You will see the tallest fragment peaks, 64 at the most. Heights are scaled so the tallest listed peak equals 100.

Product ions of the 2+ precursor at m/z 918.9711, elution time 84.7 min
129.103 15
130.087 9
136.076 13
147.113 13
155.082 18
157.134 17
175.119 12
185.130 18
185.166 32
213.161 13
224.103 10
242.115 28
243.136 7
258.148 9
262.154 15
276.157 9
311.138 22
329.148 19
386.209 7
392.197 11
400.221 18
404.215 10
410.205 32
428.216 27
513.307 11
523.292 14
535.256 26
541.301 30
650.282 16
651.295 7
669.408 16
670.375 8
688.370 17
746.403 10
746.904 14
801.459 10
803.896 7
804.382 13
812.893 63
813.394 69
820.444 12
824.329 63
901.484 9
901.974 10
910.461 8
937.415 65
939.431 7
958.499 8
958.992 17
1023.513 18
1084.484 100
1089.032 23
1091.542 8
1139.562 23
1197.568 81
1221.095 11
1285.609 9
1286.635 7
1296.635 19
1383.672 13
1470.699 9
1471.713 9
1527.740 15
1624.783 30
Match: VLPGSSVLFLC(pam)DMQEK
How sure: 90%
Formula: C81H133N19O25S2; Theoretical neutral mass: 1835.9161 Da; Precursor error: +6.3 ppm; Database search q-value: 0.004; From protein: Isochorismatase domain-containing protein 2 (ISOC2, Q96AB3); Protein positions: 11-26; Taxon: Homo sapiens; Neutral mass: 1835.928 Da
Ion assignments: 129.103 is y1-H2O, 130.087 is y1-NH3, 147.113 is y1, 155.082 is int. PG, 185.166 is a2, 213.161 is b2, 224.103 is int. PGS-H2O, 242.115 is int. PGS, 258.148 is y2-H2O, 276.157 is y2, 329.148 is int. PGSS, 386.209 is y3-H2O, 404.215 is y3, 428.216 is int. PGSSV, 513.307 is a6, 523.292 is b6-H2O, 535.256 is y4, 541.301 is b6, 650.282 is y5, 804.382 is y14-NH3²⁺, 812.893 is y14²⁺, 813.394 is y14²⁺+i, 824.329 is y6, 910.461 is prec-NH3²⁺, 937.415 is y7, 1084.484 is y8, 1197.568 is y9, 1296.635 is y10, 1383.672 is y11, 1470.699 is y12, 1471.713 is y12+i, 1624.783 is y14

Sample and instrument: Species of origin: Homo sapiens. Conditions of this sample: strain: HEK293T; material: cells; genotype: overexpression of Flag-tagged human RIPK1; treatment: anti-Flag pull-down of Flag-RIPK1; extract: anti-Flag immunoprecipitate, in-gel tryptic digest. Peptides were generated by digestion with trypsin. Run on Orbitrap Fusion, fragmented with HCD.